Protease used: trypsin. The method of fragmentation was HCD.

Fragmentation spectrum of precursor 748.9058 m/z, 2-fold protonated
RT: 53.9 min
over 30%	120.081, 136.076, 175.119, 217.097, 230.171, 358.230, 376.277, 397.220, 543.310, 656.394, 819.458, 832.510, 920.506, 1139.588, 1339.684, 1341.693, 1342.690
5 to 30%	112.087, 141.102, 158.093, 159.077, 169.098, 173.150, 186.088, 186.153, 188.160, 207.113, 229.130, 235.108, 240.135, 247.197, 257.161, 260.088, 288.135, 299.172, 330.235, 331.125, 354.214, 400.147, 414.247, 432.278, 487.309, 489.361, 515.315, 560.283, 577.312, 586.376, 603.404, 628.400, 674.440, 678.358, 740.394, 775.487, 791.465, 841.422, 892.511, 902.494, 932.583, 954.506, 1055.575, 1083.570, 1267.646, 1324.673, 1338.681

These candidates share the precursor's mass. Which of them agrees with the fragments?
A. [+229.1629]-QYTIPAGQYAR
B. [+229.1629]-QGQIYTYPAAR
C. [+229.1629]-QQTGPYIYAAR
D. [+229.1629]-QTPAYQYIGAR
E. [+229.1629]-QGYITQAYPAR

Option B.

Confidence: 99%
Assigned peaks: 175.119 y1 +R; 414.247 y4 +PAA; 577.312 y5 +Y; 678.358 y6 +T; 841.422 y7 +Y; 954.506 y8 +I; 1139.588 y10 +GQ; 358.230 b1 +[+229.1629]-Q; 543.310 b3 +GQ; 656.394 b4 +I; 819.458 b5 +Y; 920.506 b6 +T; 1083.570 b7 +Y; 158.093 y1-17; 229.130 y2-17; 397.220 y4-17; 560.283 y5-17; 902.494 b6-18; 330.235 a1; 515.315 a3; 628.400 a4; 791.465 a5; 892.511 a6; 1055.575 a7; 740.394 prec-17(2+); 141.102 int(PA-28); 169.098 int(PA); 186.088 int(GQ); 240.135 int(PAA); 299.172 int(GQI); 112.087 imm(R-17); 136.076 imm(Y); 230.171 cleaved tag